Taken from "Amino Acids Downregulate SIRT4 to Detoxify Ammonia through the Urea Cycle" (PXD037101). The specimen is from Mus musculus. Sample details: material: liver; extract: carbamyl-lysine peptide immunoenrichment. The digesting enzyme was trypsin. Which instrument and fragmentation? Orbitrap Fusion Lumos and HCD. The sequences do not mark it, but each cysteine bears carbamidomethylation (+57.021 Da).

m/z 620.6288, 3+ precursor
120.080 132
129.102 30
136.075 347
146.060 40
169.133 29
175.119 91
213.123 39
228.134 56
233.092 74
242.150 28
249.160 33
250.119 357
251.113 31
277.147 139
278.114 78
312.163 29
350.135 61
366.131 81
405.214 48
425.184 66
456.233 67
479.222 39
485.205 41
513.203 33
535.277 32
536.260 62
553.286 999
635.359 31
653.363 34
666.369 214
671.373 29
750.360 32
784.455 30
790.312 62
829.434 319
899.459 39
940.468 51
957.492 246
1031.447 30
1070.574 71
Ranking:
1) NYFSDYLQYLPGSHR (99%)
Mods: none
Formula: C86H118N22O25
Calculated monoisotopic mass: 1858.8638 Da
Error: +0.4 ppm
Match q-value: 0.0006
Protein: Cytochrome P450 2E1 (Cyp2e1, Q05421)
Species: Mus musculus
Precursor neutral mass: 1858.865 Da
Peptide ends: one end was not made by the enzyme
Order not shown by the fragments: N1-Y2, S4-Y6, G12-H14
Matched peaks: 553.286 is y5, 250.119 is a2, 136.075 is immonium Y, 829.434 is y7, 957.492 is y8, 666.369 is y6, 277.147 is y5 2+, 120.080 is immonium F, 175.119 is y1, 366.131 is int. SDY, 278.114 is b2, 1070.574 is y9, 456.233 is y4, 425.184 is b3, 790.312 is b6, 536.260 is y5-NH3, 350.135 is int. FSD, 940.468 is y8-NH3, 405.214 is int. YLQ, 513.203 is int. YFSD, 535.277 is y5-H2O, 1031.447 is b8, 242.150 is int. LQ